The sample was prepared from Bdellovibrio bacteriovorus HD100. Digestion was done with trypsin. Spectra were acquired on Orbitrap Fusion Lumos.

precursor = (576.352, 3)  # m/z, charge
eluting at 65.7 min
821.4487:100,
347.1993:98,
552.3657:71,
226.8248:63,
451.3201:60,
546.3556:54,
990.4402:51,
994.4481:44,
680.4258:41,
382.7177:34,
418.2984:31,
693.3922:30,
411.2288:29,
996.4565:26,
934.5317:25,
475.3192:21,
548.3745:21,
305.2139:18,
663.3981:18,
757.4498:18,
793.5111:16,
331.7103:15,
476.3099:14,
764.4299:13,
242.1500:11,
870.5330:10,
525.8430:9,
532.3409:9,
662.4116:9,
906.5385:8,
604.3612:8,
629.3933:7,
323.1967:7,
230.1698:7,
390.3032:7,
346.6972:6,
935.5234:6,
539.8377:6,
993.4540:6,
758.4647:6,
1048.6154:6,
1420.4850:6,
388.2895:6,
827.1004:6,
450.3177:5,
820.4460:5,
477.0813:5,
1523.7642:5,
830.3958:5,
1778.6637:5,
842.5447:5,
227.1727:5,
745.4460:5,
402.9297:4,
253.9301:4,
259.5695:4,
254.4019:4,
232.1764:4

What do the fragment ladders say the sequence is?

Precursor m/z = 576.352, charge = 3+, neutral mass = 1726.034 Da.

Stepping through the y ions from the C-terminus, beginning from water plus a proton (19.018):
y1 451.3201: +432.3023 = K(+304.21)
y2 552.3657: +101.0456 = T
y3 680.4258: +128.0601 = Q
y4 793.5111: +113.0853 = L/I
How far from the last y ion to MH+? 933.53 = unidentified residues

b ladder as read from the N-terminus, with a proton (1.007) as the base:
b1 418.2984: +417.2911 = L/I with the terminal +304.21
b2 475.3192: +57.0208 = G
b3 546.3556: +71.0364 = A
b4 693.3922: +147.0366 = M(+15.99)
b5 764.4299: +71.0377 = A
b6 821.4487: +57.0188 = G
b7 934.5317: +113.0830 = L/I

With a calculated mass of 1726.031 Da, (tmtpro)-IGAM(ox)AGILQTK(tmtpro) is the matched peptide. Telling L from I takes more than these masses.

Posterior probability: 0.99
Assigned peaks: internal LQ 242.1500, intact tag 305.2139, y3-H2O^2 331.7103, a1 390.3032, b1 418.2984, y1 451.3201, b2 475.3192, b3 546.3556, y2 552.3657, b4-CH4SO 629.3933, y3-H2O 662.4116, y3-NH3 663.3981, y3 680.4258, b4 693.3922, b6-CH4SO 757.4498, b5 764.4299, y4 793.5111, b6 821.4487, b7-CH4SO 870.5330, a7 906.5385, b7 934.5317